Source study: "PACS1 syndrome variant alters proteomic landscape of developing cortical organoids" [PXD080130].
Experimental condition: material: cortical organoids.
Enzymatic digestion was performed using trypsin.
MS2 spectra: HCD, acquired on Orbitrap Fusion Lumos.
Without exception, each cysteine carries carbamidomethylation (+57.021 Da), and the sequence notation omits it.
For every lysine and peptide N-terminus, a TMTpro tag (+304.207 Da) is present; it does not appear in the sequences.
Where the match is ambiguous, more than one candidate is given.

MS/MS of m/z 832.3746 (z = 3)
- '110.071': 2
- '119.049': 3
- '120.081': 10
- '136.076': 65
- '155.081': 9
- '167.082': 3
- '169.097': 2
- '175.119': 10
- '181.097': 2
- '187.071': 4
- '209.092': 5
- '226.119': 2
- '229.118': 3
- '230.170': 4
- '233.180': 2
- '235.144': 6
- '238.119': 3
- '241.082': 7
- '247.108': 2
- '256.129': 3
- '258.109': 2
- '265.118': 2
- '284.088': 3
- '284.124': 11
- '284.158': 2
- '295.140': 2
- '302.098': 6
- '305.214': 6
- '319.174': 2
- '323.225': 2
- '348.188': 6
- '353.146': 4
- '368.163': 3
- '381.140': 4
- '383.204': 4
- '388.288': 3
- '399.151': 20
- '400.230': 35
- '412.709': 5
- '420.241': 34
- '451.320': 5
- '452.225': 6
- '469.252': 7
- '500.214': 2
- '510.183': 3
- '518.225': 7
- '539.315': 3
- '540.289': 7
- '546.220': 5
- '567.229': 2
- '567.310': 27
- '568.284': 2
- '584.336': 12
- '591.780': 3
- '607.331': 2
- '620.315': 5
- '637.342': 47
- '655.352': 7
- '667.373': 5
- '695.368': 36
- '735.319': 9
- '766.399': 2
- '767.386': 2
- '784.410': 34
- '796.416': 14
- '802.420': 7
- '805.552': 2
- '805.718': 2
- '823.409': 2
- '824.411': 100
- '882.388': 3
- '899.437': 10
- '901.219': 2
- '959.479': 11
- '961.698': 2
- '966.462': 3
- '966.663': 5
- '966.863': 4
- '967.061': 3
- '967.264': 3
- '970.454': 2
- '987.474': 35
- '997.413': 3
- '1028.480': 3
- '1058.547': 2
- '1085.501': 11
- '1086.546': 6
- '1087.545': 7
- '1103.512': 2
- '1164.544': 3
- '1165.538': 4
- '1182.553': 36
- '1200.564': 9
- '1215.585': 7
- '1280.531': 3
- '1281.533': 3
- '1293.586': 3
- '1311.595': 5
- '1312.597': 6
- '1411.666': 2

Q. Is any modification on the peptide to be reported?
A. Yes (phosphorylation on S15).

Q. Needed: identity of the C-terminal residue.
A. Arginine [R].

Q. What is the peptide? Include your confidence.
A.
1) DFQEYVEPGEDFPAS[Phospho]PQR: firm

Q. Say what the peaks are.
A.
ion	m/z
y1	175.119
y3	400.230
y4	567.229
y6	735.319
y6²⁺	368.163
y7	882.388
y8	997.413
y11	1280.531
b1	420.241
b2	567.310
b3	695.368
b4	824.411
b5	987.474
b6	1086.546
b7	1215.585
y3-NH3	383.204
y4-H3PO4	469.252
y5-H3PO4	540.289
y6-H3PO4	637.342
y6-H3PO4²⁺	319.174
y7-H3PO4	784.410
y8-H3PO4	899.437
y9-H3PO4	1028.480
y10-H3PO4	1085.501
y11-H3PO4	1182.553
y11-H3PO4²⁺	591.780
y12-H3PO4	1311.595
b5-NH3	970.454
a2	539.315
a3	667.373
a4	796.416
a5	959.479
a6	1058.547
PG internal	155.081
PA internal	169.097
GE internal	187.071
PQ internal	226.119
VE internal	229.118
QE internal	258.109
GED-H2O internal	284.088
EPG internal	284.124
GED internal	302.098
PGED internal	399.151
PGEDF internal	546.220
imm F	120.081
imm Y	136.076
intact tag	305.214
b6 isotope	1087.545
y11 isotope	1281.533
y12-H3PO4 isotope	1312.597

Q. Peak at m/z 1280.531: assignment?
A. m/z 1280.531 is y11: the last 11 residues (PGEDFPASPQR), charge 1+.

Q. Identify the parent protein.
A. Cytoplasmic dynein 1 light intermediate chain 1 (DYNC1LI1, Q9Y6G9), residues 193 to 210.

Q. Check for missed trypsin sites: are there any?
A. Zero.